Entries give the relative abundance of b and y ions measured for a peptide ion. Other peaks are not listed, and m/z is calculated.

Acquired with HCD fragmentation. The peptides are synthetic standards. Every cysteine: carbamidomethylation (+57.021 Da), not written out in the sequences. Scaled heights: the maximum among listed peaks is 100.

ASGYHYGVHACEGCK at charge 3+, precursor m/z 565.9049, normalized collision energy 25
147.11	9	y1
159.08	16	b2
216.10	3	b3
362.64	4	y6^2
364.16	13	y3
379.16	4	b4
431.17	26	y7^2
486.72	37	b9^2
493.21	4	y4
509.22	17	y9^2
516.22	10	b5
522.24	20	b10^2
590.75	59	y10^2
602.25	3	b11^2
653.24	24	y5
659.28	96	y11^2
666.77	17	b12^2
679.28	3	b6
695.29	10	b13^2
724.28	43	y6
740.81	17	y12^2
769.32	100	y13^2
775.30	21	b14^2
812.84	33	y14^2
835.37	24	b8
861.33	4	y7
1017.42	3	y9
1180.49	3	y10

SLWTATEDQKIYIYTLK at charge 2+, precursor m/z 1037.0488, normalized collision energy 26
361.24	40	y3
524.31	40	y4
800.46	40	y6
843.95	60	y14^2
936.99	100	y15^2
1273.64	20	b11
1284.72	20	y10
1514.81	20	y12

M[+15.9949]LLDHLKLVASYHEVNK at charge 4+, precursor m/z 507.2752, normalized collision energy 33
131.08	4	y2^2
147.11	73	y1
261.13	31	b2
261.16	58	y2
313.67	73	y5^2
360.22	42	y3
374.21	7	b3
395.20	20	y6^2
429.91	7	y11^3
434.24	4	b7^2
438.71	31	y7^2
467.59	11	b12^3
474.23	82	y8^2
489.27	78	y4
513.28	84	b13^3
523.77	56	y9^2
551.63	53	y14^3
556.29	4	b14^3
580.31	51	y10^2
589.32	100	b15^3
626.33	89	y5
627.02	38	y16^3
644.36	49	y11^2
700.88	29	b12^2
769.41	9	b13^2
789.39	27	y6
876.42	58	y7
947.46	76	y8
1046.53	27	y9
1159.61	16	y10

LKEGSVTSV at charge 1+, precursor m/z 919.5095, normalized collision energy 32
205.12	12	y2
242.19	47	b2
306.17	32	y3
371.23	46	b3
405.23	9	y4
428.25	12	b4
515.28	38	b5
614.35	100	b6
678.33	16	y7
715.40	82	b7
802.43	57	b8
806.43	36	y8

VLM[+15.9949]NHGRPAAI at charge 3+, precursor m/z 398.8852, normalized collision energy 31
132.10	31	y1
203.14	8	y2
213.16	10	b2
361.21	37	y7^2
371.23	12	y4
412.71	5	b7^2
418.23	22	y8^2
474.24	5	b4
491.75	79	y9^2
496.76	16	b9^2
527.33	6	y5
532.28	12	b10^2
548.29	100	y10^2
584.35	52	y6
721.41	29	y7
835.45	34	y8

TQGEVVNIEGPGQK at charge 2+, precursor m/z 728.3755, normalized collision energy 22
147.11	3	y1
230.11	60	b2
287.14	8	b3
416.18	22	b4
429.25	10	y4
486.27	30	y5
515.25	22	b5
613.82	5	y12^2
614.31	17	b6
615.31	29	y6
677.85	6	y13^2
841.44	10	b8
842.44	58	y8
941.51	64	y9
970.48	9	b9
1027.51	3	b10
1040.57	36	y10
1169.62	8	y11
1226.64	100	y12
1309.64	3	b13

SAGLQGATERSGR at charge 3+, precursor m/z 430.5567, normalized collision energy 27
159.08	10	b2
216.10	7	b3
329.18	1	b4
353.19	1	y6^2
388.70	1	y7^2
417.21	22	y8^2
481.24	37	y9^2
537.79	9	y10^2
558.28	1	b12^2
566.30	100	y11^2
601.82	6	y12^2

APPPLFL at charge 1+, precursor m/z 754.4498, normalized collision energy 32
169.10	23	b2
266.15	12	b3
279.17	5	y2
363.20	3	b4
476.29	6	b5
489.31	10	y4
586.36	100	y5
623.36	8	b6
683.41	31	y6

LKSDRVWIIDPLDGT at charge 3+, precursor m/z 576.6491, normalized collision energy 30
120.07	38	y1
177.09	31	y2
242.19	14	b2
292.11	6	y3
329.22	1	b3
443.25	16	b7^2
444.25	2	b4
499.79	35	b8^2
502.25	4	y5
556.33	17	b9^2
613.85	100	b10^2
662.37	43	b11^2
699.41	4	b6
718.92	14	b12^2
776.43	13	b13^2
804.94	4	b14^2
885.49	12	b7
998.58	18	b8
1111.66	16	b9
1226.69	28	b10
1323.74	2	b11

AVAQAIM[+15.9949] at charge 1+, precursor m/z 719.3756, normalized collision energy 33
166.05	100	y1
171.11	39	b2
242.15	38	b3
279.14	81	y2
350.17	28	y3
370.21	40	b4
441.25	74	b5
478.23	17	y4

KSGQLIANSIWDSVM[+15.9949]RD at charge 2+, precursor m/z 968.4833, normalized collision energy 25
514.30	42	b5
623.28	100	y5
627.38	75	b6
698.42	33	b7
738.31	17	y6
812.46	17	b8
860.92	17	y15^2
899.49	8	b9
901.96	42	b16^2
904.44	33	y16^2
924.39	50	y7
1012.58	25	b10
1037.47	8	y8
1124.50	17	y9
1238.55	17	y10
1309.58	50	y11
1313.68	42	b12
1422.67	17	y12

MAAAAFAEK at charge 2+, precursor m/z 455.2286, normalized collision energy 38
147.11	56	y1
203.08	99	b2
274.12	39	b3
276.16	57	y2
345.16	4	b4
347.19	100	y3
416.20	2	b5
494.26	71	y4
565.30	48	y5
636.34	45	y6
707.37	44	y7
778.41	32	y8

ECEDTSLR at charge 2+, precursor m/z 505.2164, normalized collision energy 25
175.12	15	y1
288.20	20	y2
290.08	20	b2
360.68	3	y6^2
375.24	62	y3
419.12	2	b3
440.70	19	y7^2
476.28	55	y4
591.31	85	y5
720.35	100	y6
880.38	2	y7

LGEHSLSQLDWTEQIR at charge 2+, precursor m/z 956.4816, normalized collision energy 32
171.11	4	b2
175.12	31	y1
288.20	9	y2
300.16	3	b3
416.26	22	y3
437.21	44	b4
524.25	58	b5
545.30	13	y4
637.33	26	b6
638.32	10	y10^2
646.35	23	y5
724.36	14	b7
806.91	36	y13^2
832.43	91	y6
852.42	14	b8
871.43	4	y14^2
899.94	12	y15^2
947.46	90	y7
965.51	10	b9
1060.54	40	y8
1080.53	16	b10
1188.60	34	y9
1266.61	4	b11
1275.63	100	y10
1367.66	2	b12
1388.72	50	y11
1475.75	72	y12
1496.70	2	b13
1612.81	3	y13